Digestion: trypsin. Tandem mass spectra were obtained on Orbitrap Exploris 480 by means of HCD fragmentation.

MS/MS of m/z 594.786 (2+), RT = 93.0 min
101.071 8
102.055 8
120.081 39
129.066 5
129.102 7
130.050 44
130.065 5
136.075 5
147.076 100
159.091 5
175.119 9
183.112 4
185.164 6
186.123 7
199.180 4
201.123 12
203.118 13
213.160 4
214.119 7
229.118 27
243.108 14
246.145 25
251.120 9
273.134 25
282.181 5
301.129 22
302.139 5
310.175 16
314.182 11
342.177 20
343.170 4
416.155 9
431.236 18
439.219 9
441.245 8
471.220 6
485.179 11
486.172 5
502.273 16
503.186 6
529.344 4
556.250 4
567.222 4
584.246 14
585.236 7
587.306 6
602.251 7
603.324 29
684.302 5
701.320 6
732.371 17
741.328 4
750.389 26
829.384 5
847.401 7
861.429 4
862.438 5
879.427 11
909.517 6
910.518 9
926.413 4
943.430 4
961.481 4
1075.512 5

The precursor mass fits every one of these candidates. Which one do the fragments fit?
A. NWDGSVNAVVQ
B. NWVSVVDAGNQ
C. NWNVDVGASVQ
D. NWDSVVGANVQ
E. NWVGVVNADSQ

Select D (NWDSVVGANVQ).

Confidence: 0.99
Peaks accounted for: [(101.071, "Imm-Q"), (129.066, "y1-H2O"), (130.050, "y1-NH3"), (147.076, "y1"), (159.091, "Imm-W"), (186.123, "internal NV-CO"), (214.119, "internal NV"), (229.118, "y2-NH3"), (243.108, "internal GAN"), (246.145, "y2"), (273.134, "a2"), (301.129, "b2"), (342.177, "y3-H2O"), (416.155, "b3"), (471.220, "y5-NH3"), (485.179, "b4-H2O"), (503.186, "b4"), (584.246, "b5-H2O"), (585.236, "b5-NH3"), (587.306, "y6"), (602.251, "b5"), (684.302, "b6-NH3"), (701.320, "b6"), (741.328, "b7-NH3"), (829.384, "b8"), (926.413, "b9-NH3"), (943.430, "b9")]